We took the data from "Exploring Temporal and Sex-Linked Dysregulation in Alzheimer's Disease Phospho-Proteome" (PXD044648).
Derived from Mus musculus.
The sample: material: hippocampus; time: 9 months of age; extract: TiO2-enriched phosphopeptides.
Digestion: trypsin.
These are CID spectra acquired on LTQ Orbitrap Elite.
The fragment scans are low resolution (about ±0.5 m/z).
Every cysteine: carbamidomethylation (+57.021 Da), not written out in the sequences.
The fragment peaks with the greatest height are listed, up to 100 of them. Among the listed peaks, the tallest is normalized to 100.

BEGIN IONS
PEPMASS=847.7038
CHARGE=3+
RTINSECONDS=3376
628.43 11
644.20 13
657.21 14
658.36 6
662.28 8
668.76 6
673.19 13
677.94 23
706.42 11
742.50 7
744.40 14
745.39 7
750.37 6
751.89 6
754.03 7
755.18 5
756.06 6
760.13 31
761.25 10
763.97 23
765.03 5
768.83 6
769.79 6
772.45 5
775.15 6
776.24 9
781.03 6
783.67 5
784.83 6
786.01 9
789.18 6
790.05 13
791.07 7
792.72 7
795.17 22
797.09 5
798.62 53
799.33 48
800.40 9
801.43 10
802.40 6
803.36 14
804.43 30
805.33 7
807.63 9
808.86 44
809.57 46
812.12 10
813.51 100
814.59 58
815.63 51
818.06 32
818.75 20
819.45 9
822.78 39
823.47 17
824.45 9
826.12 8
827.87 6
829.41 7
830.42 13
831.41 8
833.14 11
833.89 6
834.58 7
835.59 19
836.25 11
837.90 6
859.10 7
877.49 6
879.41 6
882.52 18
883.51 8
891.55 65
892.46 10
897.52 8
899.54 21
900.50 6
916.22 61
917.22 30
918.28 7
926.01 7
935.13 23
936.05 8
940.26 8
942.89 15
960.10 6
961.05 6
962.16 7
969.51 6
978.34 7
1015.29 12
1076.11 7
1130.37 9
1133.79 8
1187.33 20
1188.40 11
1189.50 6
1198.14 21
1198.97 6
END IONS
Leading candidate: KEEQAASPVAEDVGDVGVSS(+79.97)DDEK
Est. probability: 0.80
Runners-up: KEEQAASPVAEDVGDVGVS(+79.97)SDDEK (0.20)
Labelled peaks for the first candidate:
b12(2+) 628.43
b6 657.21
b6 M+1 658.36
y6-98 662.28
y5 673.19
b13(2+) 677.94
b14(2+) 706.42
b7 744.40
b7 M+1 745.39
y6 760.13
b15(2+) 763.97
y15(2+) 801.43
b16(2+) 813.51
b18(2+) 891.55
y17(2+) 899.54
y8 916.22
y8 M+1 917.22
b19(2+) 935.13
b9 940.26
y18(2+) 942.89
y9 1015.29
y10 1130.37
y11 1187.33
y11 M+1 1188.40
b23(2+) or y23-18(2+) 1198.14